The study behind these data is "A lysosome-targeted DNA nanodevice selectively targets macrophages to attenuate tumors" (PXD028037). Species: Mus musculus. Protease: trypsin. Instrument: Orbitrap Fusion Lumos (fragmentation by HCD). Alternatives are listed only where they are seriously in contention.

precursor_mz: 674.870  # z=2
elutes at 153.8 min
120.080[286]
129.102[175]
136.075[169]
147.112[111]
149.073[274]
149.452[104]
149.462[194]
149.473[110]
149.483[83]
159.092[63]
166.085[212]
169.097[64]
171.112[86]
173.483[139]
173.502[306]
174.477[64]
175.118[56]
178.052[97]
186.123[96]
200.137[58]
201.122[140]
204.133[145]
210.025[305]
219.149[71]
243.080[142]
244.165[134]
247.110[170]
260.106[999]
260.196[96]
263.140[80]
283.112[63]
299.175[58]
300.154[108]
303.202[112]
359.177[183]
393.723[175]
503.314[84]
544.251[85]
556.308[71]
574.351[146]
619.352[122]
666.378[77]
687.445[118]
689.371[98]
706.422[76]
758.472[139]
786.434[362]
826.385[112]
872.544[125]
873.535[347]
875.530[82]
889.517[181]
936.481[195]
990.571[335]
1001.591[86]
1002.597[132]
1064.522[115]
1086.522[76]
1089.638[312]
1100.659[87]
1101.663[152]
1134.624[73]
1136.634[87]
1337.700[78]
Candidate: MQVTMALASLVGK
Confidence: 0.99
Calculated monoisotopic mass: 1347.7254 Da; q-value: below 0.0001; Protein match: Dedicator of cytokinesis protein 8 (Dock8, Q8C147); Protein's organism: Mus musculus; Measured neutral mass: 1347.725 Da; Order not fixed by the main ion series: M1-Q2, S9-L10
Peak identities: 260.11 (b2), 990.57 (y10), 1089.64 (y11), 359.18 (b3), 889.52 (y9), 129.10 (y1-18), 574.35 (y6), 204.13 (y2), 243.08 (b2-17), 758.47 (y8), 687.45 (y7), 303.20 (y3), 147.11 (y1), 186.12 (y2-18), 503.31 (y5)